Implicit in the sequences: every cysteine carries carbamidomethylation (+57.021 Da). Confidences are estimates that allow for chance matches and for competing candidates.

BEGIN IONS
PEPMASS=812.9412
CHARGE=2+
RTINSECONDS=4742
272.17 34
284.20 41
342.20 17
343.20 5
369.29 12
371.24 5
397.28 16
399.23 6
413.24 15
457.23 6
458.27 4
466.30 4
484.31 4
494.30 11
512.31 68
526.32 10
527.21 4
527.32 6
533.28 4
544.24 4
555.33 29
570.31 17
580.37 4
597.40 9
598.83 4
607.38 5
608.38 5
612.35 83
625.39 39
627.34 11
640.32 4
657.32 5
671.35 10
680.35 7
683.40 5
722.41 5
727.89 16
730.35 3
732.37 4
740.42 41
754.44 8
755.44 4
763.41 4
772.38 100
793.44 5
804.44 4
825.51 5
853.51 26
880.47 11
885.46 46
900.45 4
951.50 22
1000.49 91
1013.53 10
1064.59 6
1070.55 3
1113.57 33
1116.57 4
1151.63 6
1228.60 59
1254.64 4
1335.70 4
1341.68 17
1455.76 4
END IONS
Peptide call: VALLDIDICGPSVPR (secure, 99%)
Elemental formula: C71H121N19O22S
Monoisotopic mass: 1623.8654 Da
Error: +1.5 ppm
Share of listed intensity explained: 82%
Bond coverage: 13 of 14
Annotation: y2 = 272.17; y3 = 371.24; y4 = 458.27; y5 = 555.33; y6 = 612.35; y7 = 772.38; y8 = 885.46; y9 = 1000.49; y10 = 1113.57; y11 = 1228.60; y12 = 1341.68; y12^2+ = 671.35; y13^2+ = 727.89; y14^2+ = 763.41; b3 = 284.20; b4 = 397.28; b5 = 512.31; b6 = 625.39; b7 = 740.42; b8 = 853.51; b9 = 1013.53; b10 = 1070.55; b12 = 1254.64; b5-H2O = 494.30; b6-H2O = 607.38; b7-H2O = 722.41; b13-H2O = 1335.70; a4 = 369.29; a5 = 484.31; a6 = 597.40; a8 = 825.51; internal-LLD = 342.20; internal-ALLD = 413.24; internal-LDID = 457.23
Likely also present: ATSTNSIASIFAWTR, charge 2, m/z 813.42; its peaks: y5 = 680.35; y6 = 793.44; y7 = 880.47; y8 = 951.50; y9 = 1064.59

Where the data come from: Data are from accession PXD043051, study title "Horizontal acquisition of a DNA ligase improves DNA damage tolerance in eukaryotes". Sample: Adineta vaga. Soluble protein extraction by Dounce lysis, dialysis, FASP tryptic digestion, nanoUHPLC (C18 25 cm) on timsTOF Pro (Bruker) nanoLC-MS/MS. The protein sample was treated with trypsin for digestion. Instrument for these spectra: timsTOF Pro.